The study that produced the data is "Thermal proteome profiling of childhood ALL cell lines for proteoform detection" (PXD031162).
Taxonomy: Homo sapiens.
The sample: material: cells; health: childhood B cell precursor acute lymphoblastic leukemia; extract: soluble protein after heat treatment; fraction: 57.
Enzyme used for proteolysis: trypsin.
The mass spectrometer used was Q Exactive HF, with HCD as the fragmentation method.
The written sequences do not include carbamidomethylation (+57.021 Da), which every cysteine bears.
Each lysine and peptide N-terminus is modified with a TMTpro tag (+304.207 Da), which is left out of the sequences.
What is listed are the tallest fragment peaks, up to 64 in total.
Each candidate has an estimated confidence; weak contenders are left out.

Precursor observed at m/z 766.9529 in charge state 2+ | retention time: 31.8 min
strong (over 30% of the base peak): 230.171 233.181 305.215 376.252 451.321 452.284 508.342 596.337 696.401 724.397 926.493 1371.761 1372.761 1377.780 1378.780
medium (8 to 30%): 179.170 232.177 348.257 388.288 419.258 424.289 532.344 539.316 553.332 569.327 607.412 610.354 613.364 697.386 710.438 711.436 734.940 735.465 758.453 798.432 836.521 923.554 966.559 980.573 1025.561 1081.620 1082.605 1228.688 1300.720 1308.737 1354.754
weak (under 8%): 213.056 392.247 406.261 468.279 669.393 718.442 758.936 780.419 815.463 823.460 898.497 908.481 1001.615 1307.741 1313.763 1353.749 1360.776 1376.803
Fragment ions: {"451.321": "y1 +K", "508.342": "y2 +G", "607.412": "y3 +V", "735.465": "y4 +Q", "836.521": "y5 +T", "923.554": "y6 +S", "980.573": "y7 +G", "1081.620": "y8 +T", "452.284": "b1 +F", "553.332": "b2 +T", "610.354": "b3 +G", "697.386": "b4 +S", "798.432": "b5 +T", "926.493": "b6 +Q", "1025.561": "b7 +V", "718.442": "y4-NH3", "780.419": "b5-H2O", "908.481": "b6-H2O", "424.289": "a1", "669.393": "a4", "898.497": "a6", "305.215": "whole tag"}
Best match: FTGSTQVGK
Probability: 0.99
Chemical formula: C56[13C]14H115N13[15N]4O20
Calculated monoisotopic mass: 1531.8855 Da
Error: +3.7 ppm
Share of listed intensity explained: 34%
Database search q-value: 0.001
From protein: Alpha-aminoadipic semialdehyde dehydrogenase (ALDH7A1, P49419)
Position in protein: 272-280
Organism: Homo sapiens